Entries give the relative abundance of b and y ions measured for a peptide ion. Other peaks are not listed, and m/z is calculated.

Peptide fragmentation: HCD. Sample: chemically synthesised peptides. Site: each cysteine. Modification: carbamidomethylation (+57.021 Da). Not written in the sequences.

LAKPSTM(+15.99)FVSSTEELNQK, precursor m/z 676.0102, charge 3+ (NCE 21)
<pre>
147.113 / 63 (y1);
185.128 / 76 (b2);
275.171 / 52 (y2);
313.223 / 82 (b3);
373.199 / 108 (b7^2);
389.214 / 267 (y3);
431.219 / 57 (y7^2);
446.733 / 386 (b8^2);
474.735 / 76 (y8^2);
496.268 / 483 (b9^2);
502.298 / 118 (y4);
518.251 / 147 (y9^2);
539.784 / 288 (b10^2);
567.786 / 61 (y10^2);
583.300 / 54 (b11^2);
598.356 / 19 (b6);
631.341 / 199 (y5);
633.824 / 17 (b12^2);
641.320 / 50 (y11^2);
698.345 / 51 (b13^2);
745.391 / 154 (b7);
760.384 / 284 (y6);
762.866 / 95 (b14^2);
819.408 / 68 (b15^2);
857.404 / 106 (y15^2);
861.431 / 238 (y7);
876.430 / 44 (b16^2);
892.460 / 270 (b8);
921.451 / 93 (y16^2);
940.459 / 52 (b17^2);
948.463 / 253 (y8);
956.970 / 38 (y17^2);
991.528 / 151 (b9);
1035.495 / 999 (y9);
1078.560 / 57 (b10);
1134.564 / 68 (y10);
1281.632 / 19 (y11)
</pre>

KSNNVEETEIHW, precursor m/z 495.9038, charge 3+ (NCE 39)
<pre>
205.097 / 91 (y1);
216.134 / 23 (b2);
222.614 / 20 (b4^2);
330.177 / 113 (b3);
342.156 / 999 (y2);
444.220 / 439 (b4);
455.240 / 165 (y3);
543.289 / 234 (b5);
584.283 / 100 (y4);
672.331 / 107 (b6);
685.330 / 137 (y5);
801.374 / 28 (b7);
814.373 / 81 (y6);
943.416 / 42 (y7)
</pre>

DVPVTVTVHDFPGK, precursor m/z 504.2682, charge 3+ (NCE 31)
<pre>
147.113 / 372 (y1);
204.134 / 107 (y2);
215.103 / 274 (b2);
301.187 / 450 (y3);
350.674 / 213 (y6^2);
400.208 / 65 (y7^2);
448.255 / 236 (y4);
450.732 / 250 (y8^2);
500.267 / 189 (y9^2);
550.790 / 999 (y10^2);
563.282 / 706 (y5);
600.325 / 404 (y11^2);
611.340 / 68 (b6);
648.851 / 513 (y12^2);
682.846 / 118 (b13^2);
698.385 / 46 (y13^2);
700.341 / 335 (y6);
799.410 / 138 (y7);
900.457 / 407 (y8);
999.526 / 105 (y9);
1100.573 / 315 (y10)
</pre>

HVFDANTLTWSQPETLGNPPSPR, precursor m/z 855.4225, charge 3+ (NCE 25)
<pre>
175.119 / 71 (y1);
237.135 / 49 (b2);
272.172 / 87 (y2);
277.158 / 169 (y5^2);
393.182 / 52 (b7^2);
449.725 / 43 (b8^2);
456.257 / 75 (y4);
500.248 / 202 (b9^2);
553.309 / 706 (y5);
582.804 / 730 (y11^2);
636.804 / 84 (b11^2);
646.833 / 36 (y12^2);
667.352 / 135 (y6);
684.310 / 52 (b6);
724.374 / 460 (y7);
783.389 / 53 (y14^2);
837.458 / 188 (y8);
898.442 / 293 (b8);
938.505 / 184 (y9);
999.489 / 390 (b9);
1067.548 / 75 (y10);
1164.601 / 999 (y11);
1185.569 / 138 (b10);
1272.601 / 83 (b11);
1292.659 / 64 (y12);
1379.691 / 102 (y13);
1400.659 / 239 (b12)
</pre>

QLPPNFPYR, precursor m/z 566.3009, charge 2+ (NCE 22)
<pre>
175.119 / 17 (y1);
242.150 / 123 (b2);
339.203 / 14 (b3);
435.235 / 32 (y3);
445.730 / 999 (y7^2);
502.272 / 10 (y8^2);
582.303 / 17 (y4);
696.346 / 13 (y5);
793.399 / 70 (y6);
890.452 / 339 (y7)
</pre>

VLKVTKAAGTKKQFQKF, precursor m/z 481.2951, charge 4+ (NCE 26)
<pre>
166.086 / 132 (y1);
213.160 / 130 (b2);
294.181 / 32 (y2);
335.237 / 36 (b6^2);
341.255 / 16 (b3);
370.755 / 47 (b7^2);
394.893 / 23 (y10^3);
406.274 / 16 (b8^2);
409.271 / 29 (b12^3);
413.235 / 24 (y6^2);
418.572 / 134 (y11^3);
440.323 / 22 (b4);
451.957 / 17 (b13^3);
461.270 / 18 (y12^3);
477.282 / 193 (y7^2);
494.952 / 30 (y13^3);
500.980 / 10 (b14^3);
527.806 / 8 (y8^2);
527.975 / 200 (y14^3);
541.371 / 20 (b5);
543.666 / 7 (b15^3);
549.356 / 12 (b11^2);
556.317 / 119 (y9^2);
569.308 / 15 (y4);
570.674 / 999 (y15^3);
586.365 / 136 (b16^3);
591.835 / 194 (y10^2);
608.368 / 439 (y16^3);
613.403 / 9 (b12^2);
627.354 / 220 (y11^2);
669.466 / 31 (b6);
691.401 / 18 (y12^2);
697.367 / 12 (y5);
741.925 / 44 (y13^2);
791.459 / 55 (y14^2);
814.996 / 9 (b15^2)
</pre>

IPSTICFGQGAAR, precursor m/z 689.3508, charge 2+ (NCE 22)
<pre>
175.119 / 10 (y1);
211.144 / 74 (b2);
246.156 / 10 (y2);
298.176 / 33 (b3);
374.215 / 32 (y4);
399.224 / 80 (b4);
490.243 / 23 (y9^2);
502.273 / 10 (y5);
512.308 / 116 (b5);
540.766 / 8 (y10^2);
559.295 / 93 (y6);
584.282 / 50 (y11^2);
632.809 / 999 (y12^2);
672.339 / 39 (b6);
706.363 / 98 (y7);
819.407 / 32 (b7);
866.394 / 280 (y8);
876.428 / 7 (b8);
979.478 / 97 (y9);
1004.487 / 11 (b9);
1080.526 / 73 (y10);
1132.546 / 11 (b11);
1167.557 / 168 (y11);
1264.610 / 31 (y12)
</pre>